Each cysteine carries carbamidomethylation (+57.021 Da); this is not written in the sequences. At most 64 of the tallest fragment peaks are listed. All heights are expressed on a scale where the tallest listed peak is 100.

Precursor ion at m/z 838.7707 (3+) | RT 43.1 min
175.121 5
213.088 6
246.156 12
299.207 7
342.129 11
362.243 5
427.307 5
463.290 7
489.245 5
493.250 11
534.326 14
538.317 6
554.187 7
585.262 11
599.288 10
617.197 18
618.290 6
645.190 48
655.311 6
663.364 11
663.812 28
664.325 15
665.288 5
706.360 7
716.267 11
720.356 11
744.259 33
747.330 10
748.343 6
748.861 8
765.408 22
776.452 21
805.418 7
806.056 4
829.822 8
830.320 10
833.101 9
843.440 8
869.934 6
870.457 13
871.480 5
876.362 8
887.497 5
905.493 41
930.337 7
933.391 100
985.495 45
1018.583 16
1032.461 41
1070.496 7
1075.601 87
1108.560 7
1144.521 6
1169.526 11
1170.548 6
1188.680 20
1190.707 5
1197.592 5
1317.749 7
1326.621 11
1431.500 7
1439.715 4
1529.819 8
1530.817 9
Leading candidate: KAVKEEGQDPDEIGIELEATSKK (0.99)
PTMs: none
Monoisotopic mass: 2513.2861 Da
Explained intensity: 52%
Protein: Scaffold attachment factor B2 (SAFB2, Q14151)
Residues: 62-84
Measured neutral mass: 2513.290 Da
Order not fixed by the main ion series: K1-V3, E5-Q8, P10-D11, S21-K23
Peak identities:
int DP	213.088
b3	299.207
int PDE	342.129
y3	362.243
b4	427.307
y4	463.290
b9++	493.250
y5	534.326
b11++	599.288
b12-NH3++	655.311
y6	663.364
b12++	663.812
b13++	720.356
b14++	748.861
y14++	765.408
y7	776.452
b15++	805.418
precursor-NH3+++	833.101
b16++	869.934
b8	870.457
y8-H2O	887.497
y8	905.493
b9	985.495
y9	1018.583
y10	1075.601
y20++	1108.560
y11	1188.680
b11	1197.592
y12	1317.749
b12	1326.621
b13	1439.715
y14	1529.819
y14 iso1	1530.817

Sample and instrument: The sample was sourced from Homo sapiens. Recorded for this sample: strain: U2OS; treatment: hydroxyurea; time: 24 h; extract: His10-SUMO-2 conjugate purification (denaturing). Peptides were generated by digestion with trypsin. Ion dissociation was performed by HCD.